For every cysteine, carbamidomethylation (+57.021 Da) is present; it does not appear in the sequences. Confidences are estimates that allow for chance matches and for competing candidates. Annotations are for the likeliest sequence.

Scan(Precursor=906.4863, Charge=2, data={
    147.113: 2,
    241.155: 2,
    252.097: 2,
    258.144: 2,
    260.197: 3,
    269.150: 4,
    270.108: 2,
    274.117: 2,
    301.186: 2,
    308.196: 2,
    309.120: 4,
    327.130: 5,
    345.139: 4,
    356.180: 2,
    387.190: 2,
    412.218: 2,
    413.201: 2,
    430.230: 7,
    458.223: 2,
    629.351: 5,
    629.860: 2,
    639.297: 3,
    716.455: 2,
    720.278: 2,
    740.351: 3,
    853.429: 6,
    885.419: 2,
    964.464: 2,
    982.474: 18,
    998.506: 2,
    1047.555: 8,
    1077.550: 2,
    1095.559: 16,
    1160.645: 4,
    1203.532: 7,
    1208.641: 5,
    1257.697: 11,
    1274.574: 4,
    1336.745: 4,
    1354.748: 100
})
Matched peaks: 147.11 y1 | 260.20 y2 | 716.46 y6 | 1047.56 y9 | 1160.65 y10 | 1257.70 y11 | 629.35 y11++ | 1354.75 y12 | 345.14 b4 | 458.22 b5 | 1336.75 y12-H2O | 270.11 b3-H2O | 327.13 b4-H2O | 430.23 a5 | 258.14 internal-SGL | 308.20 internal-LPP | 639.30 internal-PPLSED
Plausible peptides:
- EASGLPPLSEDTIEIIK (prob. 99%)
PTMs: none | Formula: C80H134N18O29 | Share of listed intensity explained: 64% | Backbone bonds with an ion: 8 of 16 | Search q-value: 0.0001 | Source protein: Striatin-interacting protein 1 (LOC113500551, A0A7E5W910) | Precursor neutral mass: 1810.958 Da | Residues the ladder does not order: E1-G4, S9-D11, T12-I15

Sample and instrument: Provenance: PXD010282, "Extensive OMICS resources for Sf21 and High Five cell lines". The study's record names Spodoptera frugiperda and Trichoplusia ni. Sample details: strain: High Five; material: cells; extract: tryptic peptides, high pH reversed-phase prefractionated; method: MaxQuant Andromeda peak list, HCD FTMS. Proteins were proteolysed with trypsin. Where isotope peaks gave a fragment's charge, it was converted to its singly charged m/z.